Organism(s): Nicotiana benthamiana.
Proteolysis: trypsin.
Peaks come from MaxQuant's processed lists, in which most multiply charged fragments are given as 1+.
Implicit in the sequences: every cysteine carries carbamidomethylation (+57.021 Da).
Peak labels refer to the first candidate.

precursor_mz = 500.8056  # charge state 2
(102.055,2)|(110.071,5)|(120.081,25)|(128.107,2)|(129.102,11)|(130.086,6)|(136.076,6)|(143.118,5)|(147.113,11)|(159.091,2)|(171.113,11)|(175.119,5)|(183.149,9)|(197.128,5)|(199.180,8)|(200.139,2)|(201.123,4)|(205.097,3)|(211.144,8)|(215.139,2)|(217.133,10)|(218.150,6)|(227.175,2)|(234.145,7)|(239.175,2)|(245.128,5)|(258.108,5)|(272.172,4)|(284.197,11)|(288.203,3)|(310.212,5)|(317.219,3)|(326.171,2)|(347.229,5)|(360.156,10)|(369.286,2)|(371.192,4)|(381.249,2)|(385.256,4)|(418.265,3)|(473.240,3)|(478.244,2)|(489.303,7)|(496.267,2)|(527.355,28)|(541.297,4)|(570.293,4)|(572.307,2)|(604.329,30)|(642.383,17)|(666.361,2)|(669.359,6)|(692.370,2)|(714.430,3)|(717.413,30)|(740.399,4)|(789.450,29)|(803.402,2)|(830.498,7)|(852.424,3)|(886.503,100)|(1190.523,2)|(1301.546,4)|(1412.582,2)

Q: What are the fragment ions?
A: 717.413: y7; 604.329: y6; 171.113: b2; 147.113: y1; 284.197: b3; 129.102: y1-18; 830.498: y8; 489.303: y5; 234.145: y2; 130.086: y1-17; 143.118: a2; 258.108: internal-DAA; 347.229: y3; 371.192: internal-IDAA; 418.265: y4

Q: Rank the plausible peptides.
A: LGLIDAALSK
Confidence: confident, 99%

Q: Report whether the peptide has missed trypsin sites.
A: There are none.